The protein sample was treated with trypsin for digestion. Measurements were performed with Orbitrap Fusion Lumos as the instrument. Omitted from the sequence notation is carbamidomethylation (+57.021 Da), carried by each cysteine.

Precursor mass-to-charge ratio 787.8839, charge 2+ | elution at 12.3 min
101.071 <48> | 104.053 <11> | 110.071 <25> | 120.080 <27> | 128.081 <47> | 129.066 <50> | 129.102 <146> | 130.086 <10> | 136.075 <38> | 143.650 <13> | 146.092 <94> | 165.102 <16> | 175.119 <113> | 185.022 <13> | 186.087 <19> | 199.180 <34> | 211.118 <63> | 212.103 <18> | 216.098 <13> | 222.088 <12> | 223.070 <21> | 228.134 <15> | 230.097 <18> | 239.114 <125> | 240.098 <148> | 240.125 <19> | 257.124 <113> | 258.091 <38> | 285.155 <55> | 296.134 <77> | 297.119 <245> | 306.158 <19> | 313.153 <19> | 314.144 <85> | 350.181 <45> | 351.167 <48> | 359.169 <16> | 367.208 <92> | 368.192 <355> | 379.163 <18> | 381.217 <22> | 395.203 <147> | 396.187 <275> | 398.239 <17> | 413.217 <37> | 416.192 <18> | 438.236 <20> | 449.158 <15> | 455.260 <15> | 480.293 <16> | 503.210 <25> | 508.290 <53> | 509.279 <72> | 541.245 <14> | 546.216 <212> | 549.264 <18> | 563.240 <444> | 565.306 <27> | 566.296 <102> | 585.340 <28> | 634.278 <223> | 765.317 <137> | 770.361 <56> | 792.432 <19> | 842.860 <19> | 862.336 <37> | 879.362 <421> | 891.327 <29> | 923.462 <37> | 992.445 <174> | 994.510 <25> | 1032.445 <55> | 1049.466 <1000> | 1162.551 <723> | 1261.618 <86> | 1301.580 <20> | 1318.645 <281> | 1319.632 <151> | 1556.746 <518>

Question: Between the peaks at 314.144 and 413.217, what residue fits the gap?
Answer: The step is 99.073; valine (V) has residue mass 99.068 and matches it.

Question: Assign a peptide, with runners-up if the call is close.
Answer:
  QQGVLGLNMAPCMR | 0.99

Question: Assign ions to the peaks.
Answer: 101.071 -> a1+, 104.053 -> immonium M, 175.119 -> y1+, 186.087 -> QG internal, 228.134 -> LN internal, 230.097 -> PC-CO internal, 239.114 -> b2-H2O+, 240.098 -> b2-NH3+, 257.124 -> b2+, 258.091 -> PC internal, 285.155 -> QGV internal, 296.134 -> b3-H2O+, 297.119 -> b3-NH3+, 306.158 -> y2+, 314.144 -> b3+, 395.203 -> b4-H2O+, 396.187 -> b4-NH3+, 398.239 -> QGVL internal, 413.217 -> b4+, 416.192 -> GLNM internal, 449.158 -> y3-NH3+, 508.290 -> b5-H2O+, 546.216 -> y4-NH3+, 563.240 -> y4+, 565.306 -> b6-H2O+, 566.296 -> b6-NH3+, 634.278 -> y5+, 765.317 -> y6+, 792.432 -> b8-H2O+, 862.336 -> y7-NH3+, 879.362 -> y7+, 992.445 -> y8+, 994.510 -> b10-H2O+, 1032.445 -> y9-NH3+, 1049.466 -> y9+, 1162.551 -> y10+, 1261.618 -> y11+, 1318.645 -> y12+

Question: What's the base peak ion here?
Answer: m/z 1049.466 corresponds to y9+, i.e. the last 9 residues (GLNMAPCMR), charge 1+.

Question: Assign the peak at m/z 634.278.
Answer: m/z 634.278 is assigned as y5+, that is, the last 5 residues (APCMR), charge 1+.

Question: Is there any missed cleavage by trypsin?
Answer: Count: 0.

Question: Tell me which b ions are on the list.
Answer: b2, b3 and b4.